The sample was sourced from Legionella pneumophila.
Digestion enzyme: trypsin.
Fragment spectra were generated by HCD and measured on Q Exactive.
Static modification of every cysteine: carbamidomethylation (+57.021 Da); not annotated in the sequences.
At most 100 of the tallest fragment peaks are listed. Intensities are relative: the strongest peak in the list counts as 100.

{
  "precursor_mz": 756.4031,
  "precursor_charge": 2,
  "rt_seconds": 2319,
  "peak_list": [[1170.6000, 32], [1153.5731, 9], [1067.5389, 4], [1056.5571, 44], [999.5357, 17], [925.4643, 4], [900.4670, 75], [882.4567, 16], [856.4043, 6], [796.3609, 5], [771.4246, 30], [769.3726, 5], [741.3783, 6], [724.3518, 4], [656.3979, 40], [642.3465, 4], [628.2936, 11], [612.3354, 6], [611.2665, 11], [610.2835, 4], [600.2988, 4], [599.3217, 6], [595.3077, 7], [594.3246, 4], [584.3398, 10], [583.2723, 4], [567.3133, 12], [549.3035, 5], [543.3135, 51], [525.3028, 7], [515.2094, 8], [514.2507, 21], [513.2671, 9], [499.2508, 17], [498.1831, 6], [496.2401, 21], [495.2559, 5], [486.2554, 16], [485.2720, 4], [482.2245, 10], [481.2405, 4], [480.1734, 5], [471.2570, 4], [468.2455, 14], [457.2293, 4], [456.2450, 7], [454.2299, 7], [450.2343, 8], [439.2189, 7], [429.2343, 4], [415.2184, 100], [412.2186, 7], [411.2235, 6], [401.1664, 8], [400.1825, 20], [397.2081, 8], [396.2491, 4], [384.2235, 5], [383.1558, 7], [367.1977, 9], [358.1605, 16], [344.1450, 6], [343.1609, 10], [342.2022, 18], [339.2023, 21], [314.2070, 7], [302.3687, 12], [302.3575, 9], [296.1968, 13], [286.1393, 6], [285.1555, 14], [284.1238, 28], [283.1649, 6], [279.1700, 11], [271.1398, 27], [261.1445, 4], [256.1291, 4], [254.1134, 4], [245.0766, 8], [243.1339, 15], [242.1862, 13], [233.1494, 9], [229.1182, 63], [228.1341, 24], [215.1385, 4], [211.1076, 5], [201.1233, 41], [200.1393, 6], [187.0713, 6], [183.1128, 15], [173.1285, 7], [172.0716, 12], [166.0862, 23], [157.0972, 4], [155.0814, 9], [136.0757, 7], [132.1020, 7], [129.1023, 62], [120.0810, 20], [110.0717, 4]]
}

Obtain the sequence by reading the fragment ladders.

Precursor (2+) at m/z 756.4031: neutral mass 1510.792 Da.

y ions in order from the C-terminus, measured from water plus a proton (19.018):
y1 132.1020: +113.0842 = L/I
y2 261.1445: +129.0425 = E
y4 415.2184: +154.0739 = a gap consistent with G + P
y5 543.3135: +128.0951 = K
y6 656.3979: +113.0844 = L/I
y7 771.4246: +115.0267 = D
y8 900.4670: +129.0424 = E
y9 999.5357: +99.0687 = V
y10 1056.5571: +57.0214 = G
y11 1170.6000: +114.0429 = N
MH+ exceeds the last y ion by 341.20, corresponding to residues not identified by this step

Here is the b series, read from the N-terminus and starting from a proton (1.007):
b2 229.1182: +228.1109 = a gap consistent with D + L/I, or E + V, or M + P
b3 342.2022: +113.0840 = L/I
b4 456.2450: +114.0428 = N
b5 513.2671: +57.0221 = G
b6 612.3354: +99.0683 = V
b7 741.3783: +129.0429 = E
b8 856.4043: +115.0260 = D

From these steps alone: [gap 228.1109]LNGVEDLK[gap 154.0739]EL. Each L may be isoleucine.

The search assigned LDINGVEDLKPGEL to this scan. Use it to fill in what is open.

228.1109 Da is LD, whose residues add up to 228.111.
154.0739 Da is PG, whose residues add up to 154.074.
Its calculated mass is 1510.788 Da, and the precursor gives 1510.792.

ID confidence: 0.99
Peaks accounted for:
129.1023 → int(GV-CO)
132.1020 → y1
155.0814 → int(PG)
157.0972 → int(GV)
172.0716 → int(NG)
187.0713 → int(GE)
200.1393 → int(IN-CO)
201.1233 → a2
211.1076 → b2-H2O
228.1341 → int(IN)
229.1182 → b2
242.1862 → int(LK)
243.1339 → y2-H2O
245.0766 → int(ED)
261.1445 → y2
271.1398 → int(NGV)
284.1238 → int(PGE)
285.1555 → int(ING)
286.1393 → int(GVE)
314.2070 → a3
342.2022 → b3
343.1609 → int(DIN)
344.1450 → int(VED)
358.1605 → int(EDL)
384.2235 → int(INGV)
397.2081 → y4-H2O
400.1825 → int(DING)
401.1664 → int(GVED)
412.2186 → int(KPGE)
415.2184 → y4
439.2189 → b4-NH3
456.2450 → b4
457.2293 → int(VEDL)
485.2720 → a5
486.2554 → int(EDLK)
495.2559 → b5-H2O
496.2401 → b5-NH3
513.2671 → b5
525.3028 → y5-H2O
543.3135 → y5
584.3398 → a6
594.3246 → b6-H2O
595.3077 → b6-NH3
612.3354 → b6
642.3465 → y12²⁺
656.3979 → y6
724.3518 → b7-NH3
741.3783 → b7
771.4246 → y7
856.4043 → b8
882.4567 → y8-H2O
900.4670 → y8
999.5357 → y9
1056.5571 → y10
1153.5731 → y11-NH3
1170.6000 → y11